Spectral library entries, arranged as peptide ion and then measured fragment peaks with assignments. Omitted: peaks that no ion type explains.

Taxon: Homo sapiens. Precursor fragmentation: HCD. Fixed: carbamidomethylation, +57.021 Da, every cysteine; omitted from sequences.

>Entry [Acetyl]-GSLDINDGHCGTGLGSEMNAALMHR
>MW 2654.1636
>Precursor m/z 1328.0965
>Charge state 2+
m/z	I %	Ion
175.120	96	y_1
312.179	56	y_2
443.221	70	y_3
556.305	43	y_4
627.342	54	y_5
698.380	37	y_6
812.429	38	y_7
1111.448	40	b_10
1159.539	31	y_10
1216.563	99	y_11
1269.530	24	b_12
1319.101	100	prec-H2O^2
1386.661	61	y_13
1439.632	27	b_14
1487.717	23	y_14
1544.740	75	y_15
Reliability: 99%

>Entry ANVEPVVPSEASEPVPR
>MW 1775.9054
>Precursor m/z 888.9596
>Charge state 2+
m/z	I %	Ion
169.134	8	PV-CO internal
186.087	50	b_2
197.129	21	PV internal
229.118	9	VE internal
272.170	4	y_2
285.156	26	b_3
296.197	17	PVV internal
414.200	8	b_4
468.292	8	y_4
755.400	8	y_7
1068.530	100	y_10
1167.597	8	y_11
1363.712	52	y_13
1364.721	54	y_13 M+1
Reliability: 99%